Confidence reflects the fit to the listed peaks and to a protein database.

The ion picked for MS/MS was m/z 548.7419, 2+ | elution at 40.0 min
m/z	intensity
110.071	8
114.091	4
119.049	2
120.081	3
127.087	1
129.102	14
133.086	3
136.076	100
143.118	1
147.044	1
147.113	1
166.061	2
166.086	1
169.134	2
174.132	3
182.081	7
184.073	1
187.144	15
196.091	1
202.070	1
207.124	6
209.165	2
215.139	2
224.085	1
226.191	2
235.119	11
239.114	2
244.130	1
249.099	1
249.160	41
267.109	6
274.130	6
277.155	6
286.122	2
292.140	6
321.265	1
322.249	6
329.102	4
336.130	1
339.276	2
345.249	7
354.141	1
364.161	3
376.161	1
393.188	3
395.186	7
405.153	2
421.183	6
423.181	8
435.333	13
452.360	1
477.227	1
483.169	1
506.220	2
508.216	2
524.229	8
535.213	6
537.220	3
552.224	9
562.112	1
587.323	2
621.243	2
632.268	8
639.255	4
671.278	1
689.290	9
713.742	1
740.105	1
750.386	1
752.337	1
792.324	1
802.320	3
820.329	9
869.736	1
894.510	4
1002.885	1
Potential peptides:
1. YLMGPHESY	confident
Precursor mass error: -0.3 ppm
Intensity explained: 60%
Bonds covered: 5 of 8
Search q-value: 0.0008
Protein: Ficolin-1 (FCN1, O00602)
Location: 292-300
Neutral mass: 1095.469 Da
Stretches of unproven order: Y1-L2, H6-S8
Fragment matches: imm(H) 110.071; imm(Y) 136.076; y1 182.081; internal-PH-CO 207.124; internal-PH 235.119; internal-HE-CO 239.114; internal-HE-H2O 249.099; a2 249.160; internal-HE 267.109; b2 277.155; internal-MGP 286.122; internal-GPH 292.140; internal-HES-H2O 336.130; internal-HES 354.141; internal-PHE 364.161; internal-GPHE 421.183; internal-MGPH 423.181; y4 535.213; y5 632.268; y6-H2O 671.278; y6 689.290; y7-H2O 802.320; y7 820.329

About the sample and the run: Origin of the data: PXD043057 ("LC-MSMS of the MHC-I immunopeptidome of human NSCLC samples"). Sample from Homo sapiens. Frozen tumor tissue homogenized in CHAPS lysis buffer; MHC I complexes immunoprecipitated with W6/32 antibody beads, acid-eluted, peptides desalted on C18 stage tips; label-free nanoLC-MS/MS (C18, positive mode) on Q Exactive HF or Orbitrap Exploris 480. Conditions of this sample: material: lung tumor tissue; clinical group: non-small cell lung carcinoma; extract: MHC class I immunoprecipitation (W6/32), eluted peptides. Digestion: none; peptides measured without protease treatment.